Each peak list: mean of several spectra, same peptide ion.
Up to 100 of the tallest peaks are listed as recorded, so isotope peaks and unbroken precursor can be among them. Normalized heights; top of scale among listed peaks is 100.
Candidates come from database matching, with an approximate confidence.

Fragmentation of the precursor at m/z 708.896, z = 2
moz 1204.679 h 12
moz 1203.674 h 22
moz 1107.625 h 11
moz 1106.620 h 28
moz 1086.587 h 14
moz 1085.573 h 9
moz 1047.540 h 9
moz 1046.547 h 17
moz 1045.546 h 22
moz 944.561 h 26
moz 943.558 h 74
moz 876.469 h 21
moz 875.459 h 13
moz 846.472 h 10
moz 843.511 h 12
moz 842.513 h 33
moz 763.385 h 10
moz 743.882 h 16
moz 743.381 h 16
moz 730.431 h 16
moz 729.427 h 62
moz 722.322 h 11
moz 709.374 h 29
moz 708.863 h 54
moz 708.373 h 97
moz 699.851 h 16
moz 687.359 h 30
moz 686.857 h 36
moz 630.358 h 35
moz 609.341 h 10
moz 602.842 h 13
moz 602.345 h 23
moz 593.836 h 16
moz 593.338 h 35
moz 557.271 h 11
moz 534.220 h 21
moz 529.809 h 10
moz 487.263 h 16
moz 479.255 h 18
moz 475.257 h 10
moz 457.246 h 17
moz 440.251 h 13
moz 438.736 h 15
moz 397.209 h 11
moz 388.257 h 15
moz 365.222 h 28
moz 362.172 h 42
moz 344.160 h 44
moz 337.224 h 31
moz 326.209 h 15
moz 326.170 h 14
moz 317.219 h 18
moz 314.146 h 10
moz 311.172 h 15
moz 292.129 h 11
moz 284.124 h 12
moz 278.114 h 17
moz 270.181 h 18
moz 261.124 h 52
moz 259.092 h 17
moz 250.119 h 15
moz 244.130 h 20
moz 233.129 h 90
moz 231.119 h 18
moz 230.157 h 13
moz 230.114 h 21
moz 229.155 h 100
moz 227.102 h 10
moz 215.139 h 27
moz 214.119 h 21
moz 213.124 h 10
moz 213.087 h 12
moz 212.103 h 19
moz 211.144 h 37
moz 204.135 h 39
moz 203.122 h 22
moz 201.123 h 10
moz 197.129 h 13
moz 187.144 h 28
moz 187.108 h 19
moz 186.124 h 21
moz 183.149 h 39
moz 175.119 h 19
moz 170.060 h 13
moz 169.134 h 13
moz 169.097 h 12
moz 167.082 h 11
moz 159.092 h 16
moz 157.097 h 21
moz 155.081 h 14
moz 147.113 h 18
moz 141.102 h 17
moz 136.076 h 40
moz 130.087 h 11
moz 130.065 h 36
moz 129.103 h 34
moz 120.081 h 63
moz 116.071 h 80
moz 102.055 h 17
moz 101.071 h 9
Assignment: (+43.01)-GLPYTIVNQALGK
Posterior probability: 99%
PTMs: carbamylation on the N-terminus
Monoisotopic mass: 1415.7773 Da
Explained intensity: 33%
Backbone bonds with an ion: 10 of 12
Residues the ladder does not order: G1-L2, N8-Q9
Assignments: 147.113 = y1, 204.135 = y2, 317.219 = y3, 388.257 = y4, 630.358 = y6, 729.427 = y7, 842.513 = y8, 943.558 = y9, 1106.620 = y10, 1203.674 = y11, 602.345 = y11++, 214.119 = b2, 311.172 = b3, 129.103 = y1-H2O, 130.087 = y1-NH3, 187.108 = y2-NH3, 593.338 = y11-H2O++, 557.271 = b5-H2O, 186.124 = a2, 314.146 = internal-NQA, 344.160 = internal-PYT-H2O, 362.172 = internal-PYT, 475.257 = internal-LPYT, 101.071 = Q immonium, 136.076 = Y immonium, 593.836 = y11-H2O++ M+1, 602.842 = y11++ M+1, 730.431 = y7 M+1, 843.511 = y8 M+1, 944.561 = y9 M+1, 1107.625 = y10 M+1, 1204.679 = y11 M+1

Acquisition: The origin of the sample is Escherichia coli. Fragmented by HCD.